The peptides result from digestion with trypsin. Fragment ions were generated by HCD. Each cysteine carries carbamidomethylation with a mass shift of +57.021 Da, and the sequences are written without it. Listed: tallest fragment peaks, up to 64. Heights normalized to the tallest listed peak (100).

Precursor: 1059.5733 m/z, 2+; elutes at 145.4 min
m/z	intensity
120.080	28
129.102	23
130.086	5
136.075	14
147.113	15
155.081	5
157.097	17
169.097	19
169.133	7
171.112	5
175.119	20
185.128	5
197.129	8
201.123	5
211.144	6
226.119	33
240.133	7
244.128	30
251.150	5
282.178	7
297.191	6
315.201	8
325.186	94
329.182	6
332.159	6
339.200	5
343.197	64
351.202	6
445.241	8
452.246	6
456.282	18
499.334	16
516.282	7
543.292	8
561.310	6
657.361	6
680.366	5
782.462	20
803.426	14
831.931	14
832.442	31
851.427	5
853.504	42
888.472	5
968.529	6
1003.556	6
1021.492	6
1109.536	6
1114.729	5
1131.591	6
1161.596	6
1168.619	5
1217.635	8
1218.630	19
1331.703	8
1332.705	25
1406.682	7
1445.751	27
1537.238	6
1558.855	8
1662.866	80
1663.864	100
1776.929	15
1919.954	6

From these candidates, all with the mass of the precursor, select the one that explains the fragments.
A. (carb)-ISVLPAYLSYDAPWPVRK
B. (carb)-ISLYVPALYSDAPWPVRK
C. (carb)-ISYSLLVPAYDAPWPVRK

(carb)-ISVLPAYLSYDAPWPVRK, option A.

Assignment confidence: 0.99
Ion assignments:
147.11  y1
499.33  y4
782.46  y6
853.50  y7
968.53  y8
1131.59  y9
1218.63  y10
1331.70  y11
1662.87  y14
831.93  y14^2
888.47  y15^2
157.10  b1
244.13  b2
343.20  b3
456.28  b4
130.09  y1-NH3
657.36  y11-H2O^2
226.12  b2-H2O
325.19  b3-H2O
129.10  a1
315.20  a3
169.10  PA internal
169.13  PV-CO internal
197.13  PV internal
201.12  LS internal
211.14  LP internal
282.18  LPA internal
332.16  PAY internal
445.24  LPAY internal
136.08  imm(Y)
1663.86  y14 iso1